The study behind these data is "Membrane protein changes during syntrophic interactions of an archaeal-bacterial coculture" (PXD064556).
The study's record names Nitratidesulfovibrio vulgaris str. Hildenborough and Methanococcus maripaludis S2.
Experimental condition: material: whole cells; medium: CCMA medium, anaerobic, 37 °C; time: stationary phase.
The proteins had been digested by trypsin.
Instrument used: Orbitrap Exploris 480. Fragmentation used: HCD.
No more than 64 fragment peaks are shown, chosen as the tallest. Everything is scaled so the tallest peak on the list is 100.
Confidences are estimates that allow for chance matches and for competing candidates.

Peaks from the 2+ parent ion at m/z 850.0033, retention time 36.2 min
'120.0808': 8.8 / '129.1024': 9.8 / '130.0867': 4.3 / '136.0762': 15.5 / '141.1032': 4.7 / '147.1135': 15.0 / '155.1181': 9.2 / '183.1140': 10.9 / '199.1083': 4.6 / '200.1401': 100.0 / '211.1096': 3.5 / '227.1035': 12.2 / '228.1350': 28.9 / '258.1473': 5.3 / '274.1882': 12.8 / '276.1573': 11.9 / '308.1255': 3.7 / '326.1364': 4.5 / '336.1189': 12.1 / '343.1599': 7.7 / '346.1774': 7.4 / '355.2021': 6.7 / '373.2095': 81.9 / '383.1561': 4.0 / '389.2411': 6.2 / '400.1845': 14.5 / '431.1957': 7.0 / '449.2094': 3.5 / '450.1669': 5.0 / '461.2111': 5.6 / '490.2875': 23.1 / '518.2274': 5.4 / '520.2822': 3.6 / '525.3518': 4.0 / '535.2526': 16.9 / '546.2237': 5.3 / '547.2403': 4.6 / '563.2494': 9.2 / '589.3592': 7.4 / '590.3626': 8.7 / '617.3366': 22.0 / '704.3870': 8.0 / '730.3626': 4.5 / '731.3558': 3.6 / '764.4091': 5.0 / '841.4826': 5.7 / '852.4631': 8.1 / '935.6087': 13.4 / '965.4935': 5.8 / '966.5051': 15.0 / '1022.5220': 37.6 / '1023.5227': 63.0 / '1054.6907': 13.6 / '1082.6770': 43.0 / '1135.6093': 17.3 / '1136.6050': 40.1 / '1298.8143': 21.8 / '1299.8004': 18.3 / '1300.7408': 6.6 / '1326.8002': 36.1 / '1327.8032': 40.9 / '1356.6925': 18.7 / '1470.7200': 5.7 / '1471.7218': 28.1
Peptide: VGLVRPVTLFPFPEK (confidence 99%)
Intensity explained: 33%; Cleavages seen: 7 of 14; Protein match: Pyruvate flavodoxin/ferredoxin oxidoreductase, thiamine diP-binding domain protein (DVU_3349, Q725S5); Order not fixed by the main ion series: V1-R5, P6-L9
Peak identities: 120.08 Imm-F | 129.10 a2 | 130.09 y1-NH3 | 147.11 y1 | 258.15 y2-H2O | 276.16 y2 | 355.20 y3-H2O | 373.21 y3 | 520.28 y4 | 525.35 b5 | 590.36 b11²⁺ | 617.34 y5 | 764.41 y6 | 841.48 prec-NH3²⁺ | 935.61 b9 | 1082.68 b10 | 1326.80 b12 | 1327.80 b12 13C
Likely interfering peptide: NIDGYIGNFDVTLEK [z=2] - 228.14 b2 | 343.16 b3 | 389.24 y3 | 400.18 b4 | 490.29 y4 | 563.25 b5 | 589.36 y5 | 704.39 y6 | 965.49 y8 | 1022.52 y9 | 1135.61 y10 | 1470.72 y13